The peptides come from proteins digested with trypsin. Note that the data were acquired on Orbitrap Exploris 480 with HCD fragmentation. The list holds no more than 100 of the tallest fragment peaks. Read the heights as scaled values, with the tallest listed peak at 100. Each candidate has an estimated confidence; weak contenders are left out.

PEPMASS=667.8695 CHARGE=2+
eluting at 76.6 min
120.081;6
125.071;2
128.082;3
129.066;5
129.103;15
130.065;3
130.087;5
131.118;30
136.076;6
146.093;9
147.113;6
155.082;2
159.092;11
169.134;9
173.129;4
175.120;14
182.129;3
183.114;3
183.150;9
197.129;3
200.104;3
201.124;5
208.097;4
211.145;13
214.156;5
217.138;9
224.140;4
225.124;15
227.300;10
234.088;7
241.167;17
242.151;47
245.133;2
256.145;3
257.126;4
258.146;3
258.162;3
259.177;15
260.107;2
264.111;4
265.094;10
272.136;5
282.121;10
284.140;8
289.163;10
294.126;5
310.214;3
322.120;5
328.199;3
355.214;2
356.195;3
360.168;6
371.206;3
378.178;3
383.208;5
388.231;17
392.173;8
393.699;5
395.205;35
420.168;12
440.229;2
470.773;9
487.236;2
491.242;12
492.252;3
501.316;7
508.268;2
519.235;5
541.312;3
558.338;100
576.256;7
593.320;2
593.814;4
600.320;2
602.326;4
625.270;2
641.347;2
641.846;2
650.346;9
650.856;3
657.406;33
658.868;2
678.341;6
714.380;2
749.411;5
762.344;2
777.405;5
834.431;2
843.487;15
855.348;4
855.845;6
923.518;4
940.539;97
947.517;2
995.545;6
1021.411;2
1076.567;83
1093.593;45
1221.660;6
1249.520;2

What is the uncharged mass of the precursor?
1333.724 Da, where the mass equals 2 times (m/z − 1.00728).

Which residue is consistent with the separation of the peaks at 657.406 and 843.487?
Taking the difference yields 186.081, in agreement with tryptophan (W), residue mass 186.079.

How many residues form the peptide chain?
Residues: 11.

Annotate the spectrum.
[(175.120, "y1"), (289.163, "y2"), (388.231, "y3"), (501.316, "y4"), (558.338, "y5"), (657.406, "y6"), (843.487, "y7"), (940.539, "y8"), (470.773, "y8++"), (1093.593, "y9"), (1221.660, "y10"), (242.151, "b2"), (395.205, "b3"), (678.341, "b5"), (777.405, "b6"), (834.431, "b7"), (947.517, "b8"), (272.136, "y2-NH3"), (371.206, "y3-NH3"), (541.312, "y5-NH3"), (923.518, "y8-NH3"), (1076.567, "y9-NH3"), (224.140, "b2-H2O"), (225.124, "b2-NH3"), (378.178, "b3-NH3"), (214.156, "a2"), (650.346, "a5"), (749.411, "a6"), (658.868, "p-H2O++"), (256.145, "int PW-CO"), (282.121, "int QH(+15.99)"), (284.140, "int PW"), (383.208, "int PWV"), (440.229, "int PWVG"), (159.092, "imm W")]

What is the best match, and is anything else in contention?
LQH(+15.99)PWVGIVNR
Reliability: 90%

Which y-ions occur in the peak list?
y1, y2, y3, y4, y5, y6, y7, y8, y9 and y10.